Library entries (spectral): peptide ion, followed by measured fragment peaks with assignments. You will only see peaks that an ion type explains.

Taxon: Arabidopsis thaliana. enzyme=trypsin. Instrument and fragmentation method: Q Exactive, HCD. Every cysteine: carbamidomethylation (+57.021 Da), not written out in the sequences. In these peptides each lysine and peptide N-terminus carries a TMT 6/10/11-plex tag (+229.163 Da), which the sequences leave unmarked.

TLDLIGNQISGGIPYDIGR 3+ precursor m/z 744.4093
115.0499/3 [GG internal]
136.0746/7 [imm(Y)]
158.0921/4 [y1-NH3]
172.0707/14 [GN internal]
175.1181/16 [y1]
202.0820/4 [SGG internal]
215.1143/3 [y2-NH3]
230.1695/10 [tag ion]
232.1403/7 [y2]
233.1270/7 [PY-CO internal]
243.1083/7 [NQ internal]
261.1250/3 [PY internal]
285.1555/3 [IGN internal]
300.1300/7 [GNQ internal]
315.1660/3 [ISGG internal]
331.2174/4 [b1]
345.2231/44 [y3]
360.6875/6 [y6++]
376.1484/22 [PYD internal]
444.3015/3 [b2]
460.2493/6 [y4]
489.2343/3 [IPYD internal]
559.3267/65 [b3]
623.3154/5 [y5]
644.4131/6 [a4]
672.4091/100 [b4]
703.3403/8 [y6-NH3]
720.3629/54 [y6]
757.5005/5 [a5]
785.4939/47 [b5]
842.5139/24 [b6]
890.4708/7 [y8]
928.5552/3 [a7]
947.4911/17 [y9]
956.5544/17 [b7]
1034.5217/55 [y10]
1056.6145/3 [a8]
1084.6169/15 [b8]
1147.6082/10 [y11]
Posterior probability: 99%

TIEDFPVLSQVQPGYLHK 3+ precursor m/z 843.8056
110.0710/20 [imm(H)]
120.0807/39 [imm(F)]
136.0748/24 [imm(Y)]
230.1689/59 [tag ion]
318.1443/15 [PGY internal]
376.2737/68 [y1]
472.2835/13 [y6++]
513.3328/43 [y2]
527.8027/24 [y7-NH3++]
626.4199/20 [y3]
688.3697/68 [b4]
835.4408/100 [b5]
943.5569/65 [y6]
1031.5675/47 [b7]
1144.6442/18 [b8]
Posterior probability: 99%

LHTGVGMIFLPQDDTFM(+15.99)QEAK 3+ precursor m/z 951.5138
120.0829/20 [imm(F)]
198.1274/5 [PQ-CO internal]
226.1227/16 [PQ internal]
230.1731/22 [tag ion]
319.7018/9 [b4++]
341.1522/14 [PQD internal]
343.2611/8 [b1]
369.2361/5 [b5++]
376.2829/27 [y1]
388.7421/5 [b6-H2O++]
397.7467/100 [b6++]
447.3199/28 [y2]
456.1798/12 [PQDD internal]
463.2659/35 [b7++]
480.3204/14 [b2]
519.8102/15 [b8++]
576.3664/19 [y3]
581.3711/7 [b3]
593.3486/5 [b9++]
638.3950/11 [b4]
687.4078/8 [y4-NH3]
704.4313/16 [y4]
787.4695/13 [y5-CH4SO]
794.4832/18 [b6]
897.5383/6 [a7]
898.5383/6 [a7 iso1]
925.5267/28 [b7]
1038.6144/13 [b8]
1185.6842/10 [b9]
1265.6287/5 [y9-CH4SO]
1266.6433/6 [y9-CH4SO iso1]
1490.7706/10 [y11-CH4SO]
Posterior probability: 99%

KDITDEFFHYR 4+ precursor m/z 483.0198
110.0732/37 [imm(H)]
120.0827/100 [imm(F)]
136.0785/5 [imm(Y)]
175.1219/10 [y1]
230.1740/32 [tag ion]
238.1288/10 [y3++]
338.1877/11 [y2]
351.7372/10 [b2++]
475.2522/15 [y3]
516.3183/25 [b5++]
580.8455/12 [b6++]
622.3195/12 [y4]
Posterior probability: 99%